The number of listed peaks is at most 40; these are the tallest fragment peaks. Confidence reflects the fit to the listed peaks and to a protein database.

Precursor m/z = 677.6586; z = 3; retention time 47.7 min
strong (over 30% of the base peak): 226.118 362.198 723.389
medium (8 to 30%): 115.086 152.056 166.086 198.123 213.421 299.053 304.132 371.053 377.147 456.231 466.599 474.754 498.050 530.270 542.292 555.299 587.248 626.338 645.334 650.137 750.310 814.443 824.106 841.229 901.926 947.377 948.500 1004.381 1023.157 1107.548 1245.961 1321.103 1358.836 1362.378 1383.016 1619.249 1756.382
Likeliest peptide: EVTM[+15.9949]QYVSEPQPAVGSHR
Estimated confidence: probable, 90%
Elemental formula: C86H135N25O30S | Share of listed intensity explained: 59% | Bonds covered: 6 of 17 | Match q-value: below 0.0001 | Protein's organism: Chlamydomonas reinhardtii
What each peak is: 723.389 [y7]; 226.118 [int(PQ)]; 362.198 [y7²⁺]; 474.754 [y9²⁺]; 456.231 [y4]; 948.500 [y9]; 555.299 [y5]; 530.270 [y10-H2O²⁺]; 901.926 [y16²⁺]; 377.147 [int(TM[+15.9949]Q)]; 587.248 [b5-H2O]; 198.123 [int(PQ-CO)]; 750.310 [b6-H2O]; 626.338 [y6]

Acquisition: Organism(s): Chlamydomonas reinhardtii. Sample conditions: material: soluble secretome of mating gametes; extract: SDS-PAGE gel slice, tryptic digest. The protein sample was treated with trypsin for digestion. The instrument used was Orbitrap Fusion.